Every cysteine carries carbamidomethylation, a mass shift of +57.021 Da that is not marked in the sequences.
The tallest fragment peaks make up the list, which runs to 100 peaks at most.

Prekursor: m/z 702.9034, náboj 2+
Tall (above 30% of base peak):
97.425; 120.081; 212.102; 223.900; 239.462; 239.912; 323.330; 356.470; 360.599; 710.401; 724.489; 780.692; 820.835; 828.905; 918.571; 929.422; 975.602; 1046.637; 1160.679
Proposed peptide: FPNASNLLFLLR
Probability correct: 90%
Elemental formula: C67H105N17O16
Calculated mass: 1403.7925 Da
Precursor error: -0.2 ppm
Intensity explained: 34%
Order not fixed by the main ion series: F1-P2, S5-R12
Ions assigned: 120.081 -> immonium F | 975.602 -> y_8 | 1046.637 -> y_9 | 1160.679 -> y_10

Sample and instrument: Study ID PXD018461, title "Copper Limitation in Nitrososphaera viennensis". The sample originates from Nitrososphaera viennensis EN76. The sample: strain: EN76; material: cells; treatment: copper limitation (TETA chelator); time: 13 days; extract: TRIzol protein extract. Proteins were digested with trypsin. Which instrument? Q Exactive Plus. Processing: isotope clusters collapsed and converted to charge 1; other peaks left as measured.